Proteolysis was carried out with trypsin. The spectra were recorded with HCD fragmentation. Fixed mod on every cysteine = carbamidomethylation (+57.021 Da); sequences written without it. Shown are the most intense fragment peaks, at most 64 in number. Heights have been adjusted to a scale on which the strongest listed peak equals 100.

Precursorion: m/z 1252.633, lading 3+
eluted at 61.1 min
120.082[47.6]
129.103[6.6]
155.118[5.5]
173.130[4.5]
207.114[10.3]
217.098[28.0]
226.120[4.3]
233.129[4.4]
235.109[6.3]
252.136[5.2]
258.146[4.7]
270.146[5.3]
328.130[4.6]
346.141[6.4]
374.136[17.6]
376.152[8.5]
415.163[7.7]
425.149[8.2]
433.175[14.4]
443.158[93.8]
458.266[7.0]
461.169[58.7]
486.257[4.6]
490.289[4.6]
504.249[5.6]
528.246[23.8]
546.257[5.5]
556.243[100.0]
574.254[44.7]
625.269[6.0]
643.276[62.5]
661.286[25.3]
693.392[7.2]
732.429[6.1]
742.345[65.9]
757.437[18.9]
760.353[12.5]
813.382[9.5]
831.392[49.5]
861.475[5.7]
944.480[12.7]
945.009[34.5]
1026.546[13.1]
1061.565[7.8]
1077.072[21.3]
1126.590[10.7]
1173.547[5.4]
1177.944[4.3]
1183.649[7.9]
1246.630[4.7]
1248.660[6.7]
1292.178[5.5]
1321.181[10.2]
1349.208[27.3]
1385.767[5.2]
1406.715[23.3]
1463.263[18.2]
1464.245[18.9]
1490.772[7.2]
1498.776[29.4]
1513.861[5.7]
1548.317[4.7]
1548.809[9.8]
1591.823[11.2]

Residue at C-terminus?
Lysine (K)

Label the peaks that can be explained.
490.289: y(4); 732.429: y(6) +NK; 861.475: y(7) +E; 1385.767: y(12); 693.392: y(12)^2; 1513.861: y(13) +K; 757.437: y(13)^2; 945.009: y(16)^2 +PYD; 1026.546: y(17)^2 +Y; 1077.072: y(18)^2 +T; 1126.590: y(19)^2 +V; 1248.660: y(21)^2 +ML; 1292.178: y(22)^2 +S; 1349.208: y(24)^2 +GG; 1406.715: y(25)^2 +D; 1463.263: y(26)^2 +L; 1498.776: y(27)^2 +A; 1548.317: y(28)^2 +V; 1591.823: y(29)^2 +S; 374.136: b(3) +[Gln->pyro-Glu]-QDF; 461.169: b(4) +S; 574.254: b(5) +L; 661.286: b(6) +S; 760.353: b(7) +V; 831.392: b(8) +A; 944.480: b(9) +L; 1173.547: b(12) +DGG; 129.103: y(1)-H2O; 443.158: b(4)-H2O; 556.243: b(5)-H2O; 643.276: b(6)-H2O; 742.345: b(7)-H2O; 813.382: b(8)-H2O; 346.141: a(3); 433.175: a(4); 546.257: a(5); 1246.630: precursor-H2O^3; 207.114: FS-CO internal; 217.098: FS-H2O internal; 235.109: FS internal; 258.146: KE internal; 376.152: PYD internal; 504.249: PYDK internal; 120.082: imm(F); 1548.809: y(28)^2 isotope

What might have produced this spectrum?
[Gln->pyro-Glu]-QDFSLSVALDGGSMLVTYPYDKPVQTVENKETLK
Certainty: very high